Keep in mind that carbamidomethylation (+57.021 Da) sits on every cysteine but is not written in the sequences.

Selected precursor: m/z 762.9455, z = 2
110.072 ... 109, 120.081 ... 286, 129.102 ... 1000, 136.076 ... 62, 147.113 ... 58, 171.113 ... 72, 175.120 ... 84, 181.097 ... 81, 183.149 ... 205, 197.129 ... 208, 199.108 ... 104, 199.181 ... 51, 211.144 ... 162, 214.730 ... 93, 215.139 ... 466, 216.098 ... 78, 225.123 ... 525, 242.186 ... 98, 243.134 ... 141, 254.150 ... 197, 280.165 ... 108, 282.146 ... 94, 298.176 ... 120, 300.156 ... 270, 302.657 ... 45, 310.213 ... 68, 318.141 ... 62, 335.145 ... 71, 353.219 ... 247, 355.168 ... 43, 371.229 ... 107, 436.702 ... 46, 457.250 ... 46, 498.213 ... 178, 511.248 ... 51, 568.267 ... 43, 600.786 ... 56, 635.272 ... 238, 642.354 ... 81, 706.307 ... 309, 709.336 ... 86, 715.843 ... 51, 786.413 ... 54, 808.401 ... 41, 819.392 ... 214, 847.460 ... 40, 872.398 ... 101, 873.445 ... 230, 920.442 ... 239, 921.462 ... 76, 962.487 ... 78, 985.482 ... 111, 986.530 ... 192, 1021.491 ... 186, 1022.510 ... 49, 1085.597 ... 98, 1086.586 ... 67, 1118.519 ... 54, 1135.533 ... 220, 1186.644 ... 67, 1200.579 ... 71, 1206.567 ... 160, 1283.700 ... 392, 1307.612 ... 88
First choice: LKPTVLSTYFSIR (confidence 99%)
Formula: C72H117N17O19
Calculated mass: 1523.8712 Da
Bond coverage: 7 of 12
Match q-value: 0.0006
From protein: glutamate synthase (ferredoxin) (LOC100827937, I1GRK9)
Residues: 653-665
What each peak is:
* 120.08 = imm(F)
* 136.08 = imm(Y)
* 175.12 = y1
* 242.19 = b2
* 642.35 = y11++
* 786.41 = y6
* 873.45 = y7
* 986.53 = y8
* 1085.60 = y9
* 1186.64 = y10
* 1283.70 = y11
Probable co-eluting peptide: ELGVPIVM(+15.99)HDYLTGGFTANTTLAHYCR, charge 4, m/z 763.87; its peaks: b2 243.13, b3 300.16, y3 498.21, y4 635.27, y5 706.31, y6 819.39, y7 920.44, y8 1021.49, y9 1135.53, y10 1206.57, y11 1307.61

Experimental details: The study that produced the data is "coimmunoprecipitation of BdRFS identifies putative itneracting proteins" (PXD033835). The sample was prepared from Brachypodium distachyon. The sample: material: leaf; health: healthy; extract: co-immunoprecipitation eluate, in-gel trypsin digest. Digestion: trypsin. Precursors were fragmented using HCD; instrument: Q Exactive HF.